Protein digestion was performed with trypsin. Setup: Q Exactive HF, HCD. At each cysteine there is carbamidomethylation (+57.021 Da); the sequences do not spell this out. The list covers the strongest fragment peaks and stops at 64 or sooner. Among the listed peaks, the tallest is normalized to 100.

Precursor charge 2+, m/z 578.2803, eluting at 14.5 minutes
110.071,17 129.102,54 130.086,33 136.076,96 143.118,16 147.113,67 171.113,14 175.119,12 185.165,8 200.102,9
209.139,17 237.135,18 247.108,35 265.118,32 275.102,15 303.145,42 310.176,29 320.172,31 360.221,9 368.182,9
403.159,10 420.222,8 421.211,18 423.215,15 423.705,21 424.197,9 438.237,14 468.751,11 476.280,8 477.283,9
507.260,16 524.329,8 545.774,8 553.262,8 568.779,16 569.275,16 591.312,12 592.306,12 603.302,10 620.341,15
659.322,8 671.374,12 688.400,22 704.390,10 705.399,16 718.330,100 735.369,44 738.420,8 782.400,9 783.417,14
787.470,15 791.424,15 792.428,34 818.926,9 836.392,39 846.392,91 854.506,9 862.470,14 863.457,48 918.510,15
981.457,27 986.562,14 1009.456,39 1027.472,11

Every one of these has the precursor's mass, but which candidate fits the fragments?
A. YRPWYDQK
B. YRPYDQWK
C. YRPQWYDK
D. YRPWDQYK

D

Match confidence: 0.99
Fragment matches:
| m/z | ion |
|---|---|
| 129.102 | y1-H2O |
| 130.086 | y1-NH3 |
| 136.076 | imm(Y) |
| 147.113 | y1 |
| 303.145 | b2-NH3 |
| 310.176 | y2 |
| 320.172 | b2 |
| 420.222 | y3-H2O |
| 421.211 | y3-NH3 |
| 423.705 | b6++ |
| 438.237 | y3 |
| 553.262 | y4 |
| 569.275 | parent-H2O++ |
| 603.302 | b4 |
| 718.330 | b5 |
| 836.392 | y6 |
| 846.392 | b6 |
| 981.457 | a7 |
| 1009.456 | b7 |